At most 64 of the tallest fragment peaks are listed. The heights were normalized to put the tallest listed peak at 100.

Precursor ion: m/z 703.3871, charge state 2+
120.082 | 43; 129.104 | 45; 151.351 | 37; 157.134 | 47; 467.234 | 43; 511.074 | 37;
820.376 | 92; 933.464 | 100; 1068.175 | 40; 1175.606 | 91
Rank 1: unidentified
Neutral mass: 1404.760 Da

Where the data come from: Organism: Desulfofundulus sp. TPOSR. Conditions of this sample: strain: TPOSR (DSM 110707); genome: GCF_011393055.1; material: cells; treatment: lactate (20 mM) as electron donor; time: mid-exponential phase. Enzyme used for proteolysis: trypsin. These are HCD spectra acquired on Orbitrap Exploris 480.